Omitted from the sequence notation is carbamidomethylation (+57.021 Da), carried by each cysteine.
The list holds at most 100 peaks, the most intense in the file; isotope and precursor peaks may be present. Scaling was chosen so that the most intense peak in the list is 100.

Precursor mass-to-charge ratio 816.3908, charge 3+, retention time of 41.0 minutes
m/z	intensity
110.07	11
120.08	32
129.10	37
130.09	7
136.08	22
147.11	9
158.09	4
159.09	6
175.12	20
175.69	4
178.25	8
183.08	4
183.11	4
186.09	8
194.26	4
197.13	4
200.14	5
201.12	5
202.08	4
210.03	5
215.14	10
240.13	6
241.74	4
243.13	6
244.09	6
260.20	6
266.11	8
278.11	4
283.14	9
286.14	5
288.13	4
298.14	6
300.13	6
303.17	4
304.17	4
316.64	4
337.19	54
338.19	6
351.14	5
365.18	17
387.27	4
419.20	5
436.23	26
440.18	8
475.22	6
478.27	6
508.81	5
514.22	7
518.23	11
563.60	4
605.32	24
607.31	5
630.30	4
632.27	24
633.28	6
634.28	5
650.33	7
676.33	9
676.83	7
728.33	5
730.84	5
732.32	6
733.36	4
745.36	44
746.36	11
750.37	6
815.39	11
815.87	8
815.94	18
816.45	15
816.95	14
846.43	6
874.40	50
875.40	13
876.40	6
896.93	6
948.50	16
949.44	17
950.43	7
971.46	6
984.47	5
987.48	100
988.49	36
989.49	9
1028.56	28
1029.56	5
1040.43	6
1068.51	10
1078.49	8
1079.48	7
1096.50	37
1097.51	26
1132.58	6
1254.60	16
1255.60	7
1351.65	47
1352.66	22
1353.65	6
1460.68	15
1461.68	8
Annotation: y1 +R (175.12), y4 +NND (518.23), y5 +N (632.27), y5^2+ (316.64), y6 +L (745.36), y7 +E (874.40), y8 +I (987.48), y11 +E[-18.0106]GV (1254.60), y12 +P (1351.65), y12^2+ (676.33), b4 (436.23), b7 +PEA (733.36), b9 +TD (949.44), b9^2+ (475.22), b10 +F (1096.50), b14 (1460.68), b14^2+ (730.84), y1-NH3 (158.09), y6-NH3 (728.33), b4-NH3 (419.20), b10-H2O (1078.49), b10-NH3 (1079.48), a2 (200.14), a10 (1068.51), internal-IE-CO (215.14), internal-IE (243.13), internal-PE[-18.0106]G (266.11), internal-APE (298.14), internal-PE[-18.0106]GV (365.18), internal-PE[-18.0106]GVI (478.27), internal-PEATD (514.22), internal-PE[-18.0106]GVIE (607.31), Imm-H (110.07), Imm-F (120.08), y5 isotope (633.28), y12^2+ isotope (676.83), y6 isotope (746.36), y7 isotope (875.40), y7 2nd isotope (876.40), b9 isotope (950.43), y8 isotope (988.49), y8 2nd isotope (989.49), b10 isotope (1097.51), y11 isotope (1255.60), y12 isotope (1352.66), y12 2nd isotope (1353.65), b14 isotope (1461.68)
Sequence: LNHAPEATDFPE[-18.0106]GVIELNNNDR - good, 85%
Modified residues: dehydration on E12 | Precursor mass error: -0.3 ppm | Bond coverage: 11 of 21

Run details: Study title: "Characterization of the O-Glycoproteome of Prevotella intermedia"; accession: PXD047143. Taxon: Prevotella intermedia ATCC 25611 = DSM 20706. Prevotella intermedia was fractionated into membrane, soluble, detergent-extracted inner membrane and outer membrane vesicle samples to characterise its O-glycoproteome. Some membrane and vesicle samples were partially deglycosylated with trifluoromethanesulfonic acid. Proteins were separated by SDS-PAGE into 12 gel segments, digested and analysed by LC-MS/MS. Experimental condition: strain: ATCC 25611. Protein cleavage by trypsin. The instrument used was Orbitrap Fusion Lumos.